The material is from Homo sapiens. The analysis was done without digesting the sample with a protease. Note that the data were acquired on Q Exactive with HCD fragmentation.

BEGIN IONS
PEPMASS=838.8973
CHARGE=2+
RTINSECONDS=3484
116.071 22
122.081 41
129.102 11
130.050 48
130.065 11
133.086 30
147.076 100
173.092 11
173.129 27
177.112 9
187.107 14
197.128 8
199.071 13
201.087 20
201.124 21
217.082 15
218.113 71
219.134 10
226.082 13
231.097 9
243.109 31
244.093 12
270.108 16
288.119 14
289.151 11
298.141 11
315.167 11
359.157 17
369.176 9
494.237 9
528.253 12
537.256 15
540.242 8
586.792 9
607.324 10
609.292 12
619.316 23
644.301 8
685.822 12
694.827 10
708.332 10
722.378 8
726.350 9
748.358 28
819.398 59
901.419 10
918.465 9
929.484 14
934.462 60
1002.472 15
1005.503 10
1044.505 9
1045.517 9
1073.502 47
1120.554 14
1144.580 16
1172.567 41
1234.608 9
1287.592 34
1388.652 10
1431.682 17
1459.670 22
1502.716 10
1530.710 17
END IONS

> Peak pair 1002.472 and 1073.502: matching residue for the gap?
The gap amounts to 71.030; the matching residue is alanine (A) at residue mass 71.037.

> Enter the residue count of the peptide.
Number of residues: 15.

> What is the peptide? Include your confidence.
1. NEDLRSWTAVDTAAQ | 99%

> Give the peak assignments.
147.076 y1
218.113 y2
289.151 y3
244.093 b2
901.419 b7
1002.472 b8
1073.502 b9
537.256 b9 2+
1172.567 b10
586.792 b10 2+
1287.592 b11
644.301 b11 2+
1388.652 b12
694.827 b12 2+
1459.670 b13
1530.710 b14
130.050 y1-NH3
201.087 y2-NH3
226.082 b2-H2O
528.253 b9-H2O 2+
685.822 b12-H2O 2+
1144.580 a10
1431.682 a13
1502.716 a14
173.092 internal-TA
199.071 internal-DT-H2O
217.082 internal-DT
270.108 internal-DTA-H2O
288.119 internal-DTA
359.157 internal-DTAA

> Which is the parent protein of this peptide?
HLA class I histocompatibility antigen, alpha chain E (HLA-E, P13747), residues 148 to 162.

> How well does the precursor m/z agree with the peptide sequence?
Error -0.1 ppm vs. calculated m/z 838.8974.